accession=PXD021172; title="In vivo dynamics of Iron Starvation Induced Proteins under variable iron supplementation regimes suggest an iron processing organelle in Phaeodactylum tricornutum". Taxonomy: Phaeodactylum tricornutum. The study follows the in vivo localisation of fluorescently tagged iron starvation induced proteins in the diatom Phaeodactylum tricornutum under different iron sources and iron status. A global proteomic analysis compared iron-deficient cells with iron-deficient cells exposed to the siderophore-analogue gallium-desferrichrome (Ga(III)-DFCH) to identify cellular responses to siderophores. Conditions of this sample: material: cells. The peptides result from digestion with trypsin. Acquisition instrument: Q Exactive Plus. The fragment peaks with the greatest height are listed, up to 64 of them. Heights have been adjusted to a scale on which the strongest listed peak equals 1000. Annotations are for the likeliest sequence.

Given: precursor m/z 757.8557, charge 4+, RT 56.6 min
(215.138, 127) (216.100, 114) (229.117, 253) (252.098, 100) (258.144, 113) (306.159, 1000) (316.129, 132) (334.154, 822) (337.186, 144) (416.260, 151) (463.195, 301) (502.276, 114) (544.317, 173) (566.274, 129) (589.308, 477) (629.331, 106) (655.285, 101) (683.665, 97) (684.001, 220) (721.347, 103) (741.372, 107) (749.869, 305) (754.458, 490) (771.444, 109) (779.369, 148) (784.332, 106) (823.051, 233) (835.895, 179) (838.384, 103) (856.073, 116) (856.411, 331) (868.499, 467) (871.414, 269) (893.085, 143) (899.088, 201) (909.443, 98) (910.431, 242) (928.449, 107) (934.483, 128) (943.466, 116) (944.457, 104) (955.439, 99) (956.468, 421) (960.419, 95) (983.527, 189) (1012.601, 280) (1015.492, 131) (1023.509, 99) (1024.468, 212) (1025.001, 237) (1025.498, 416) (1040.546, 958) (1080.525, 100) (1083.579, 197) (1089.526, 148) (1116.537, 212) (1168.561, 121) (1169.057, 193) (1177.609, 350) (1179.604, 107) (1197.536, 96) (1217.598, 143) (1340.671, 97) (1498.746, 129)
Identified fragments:
  416.26 y3 +LQR
  544.32 y4 +Q
  754.46 y6 +PL
  868.50 y7 +N
  983.53 y8 +D
  1040.55 y9 +G
  1177.61 y10 +H
  589.31 y10^2+
  1340.67 y11 +Y
  1498.75 y13 +GT
  749.87 y13^2+
  835.90 y15^2+ +GD
  871.41 y16^2+ +A
  956.47 y18^2+ +GI
  1025.00 y19^2+ +H
  683.67 y19^3+
  1089.53 y20^2+ +E
  1168.56 y22^2+ +SA
  779.37 y22^3+
  823.05 y23^3+ +M
  856.07 y24^3+ +V
  899.09 y25^3+ +E
  334.15 b2 +FW
  463.20 b3 +E
  1023.51 y9-NH3
  1080.53 y20-H2O^2+
  1116.54 y21-NH3^2+
  306.16 a2
  229.12 internal EV
  316.13 internal WE
  684.00 y19^3+ isotope
  856.41 y24^3+ isotope
  1025.50 y19^2+ isotope
  1169.06 y22^2+ isotope
Leading candidate: FWEVMSAEHGIAGDGTYHGDNPLQLQR (prob. 99%)
Calculated mass: 3027.3934 Da; Intensity explained: 72%; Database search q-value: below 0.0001; From protein: Tubulin beta chain (Q5G928); Position in protein: 13-39; Organism: Phaeodactylum tricornutum; Residues the ladder does not order: F1-W2, S6-A7, G10-I11, G13-D14, G15-T16, P22-L23, L25-R27